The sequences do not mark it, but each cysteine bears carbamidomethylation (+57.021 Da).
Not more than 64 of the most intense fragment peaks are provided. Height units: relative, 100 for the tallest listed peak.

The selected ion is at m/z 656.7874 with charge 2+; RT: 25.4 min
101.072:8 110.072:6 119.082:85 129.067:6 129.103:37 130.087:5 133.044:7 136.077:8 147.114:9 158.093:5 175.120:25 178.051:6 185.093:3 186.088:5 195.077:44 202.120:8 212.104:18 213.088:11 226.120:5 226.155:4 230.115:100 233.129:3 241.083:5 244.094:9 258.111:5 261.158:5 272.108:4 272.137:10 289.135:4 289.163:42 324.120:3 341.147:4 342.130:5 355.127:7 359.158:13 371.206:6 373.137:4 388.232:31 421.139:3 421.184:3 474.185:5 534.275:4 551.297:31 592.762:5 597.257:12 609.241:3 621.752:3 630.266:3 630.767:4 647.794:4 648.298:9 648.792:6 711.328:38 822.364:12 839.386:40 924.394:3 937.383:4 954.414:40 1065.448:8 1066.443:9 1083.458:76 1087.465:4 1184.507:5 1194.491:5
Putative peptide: TQEDQCYVNR
P(correct): 99%
Also possible: -
Formula: C52H81N17O21S
Theoretical neutral mass: 1311.5514 Da
Precursor error: +6.8 ppm
Share of listed intensity explained: 67%
From protein: Calcium/manganese antiporter SLC30A10 (SLC30A10, Q6XR72)
Species: Homo sapiens
Neutral mass: 1311.560 Da
Stretches of unproven order: T1-Q2
Ion assignments: 101.072: immonium Q, 133.044: immonium C(cam), 136.077: immonium Y, 158.093: y(1)-NH3, 175.120: y(1), 202.120: a(2), 212.104: b(2)-H2O, 213.088: b(2)-NH3, 230.115: b(2), 244.094: int. DQ, 258.111: int. QE, 272.137: y(2)-NH3, 289.163: y(2), 341.147: b(3)-H2O, 342.130: b(3)-NH3, 355.127: int. QED-H2O, 359.158: b(3), 371.206: y(3)-NH3, 373.137: int. QED, 388.232: y(3), 474.185: b(4), 534.275: y(4)-NH3, 551.297: y(4), 597.257: y(9)-H2O²⁺, 711.328: y(5), 822.364: y(6)-NH3, 839.386: y(6), 937.383: y(7)-NH3, 954.414: y(7), 1065.448: y(8)-H2O, 1066.443: y(8)-H2O iso1, 1083.458: y(8), 1194.491: y(9)-NH3

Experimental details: The biological material was derived from Homo sapiens. Recorded for this sample: method: Q Exactive, LC-MS/MS. enzyme=trypsin. Peptides were fragmented with HCD.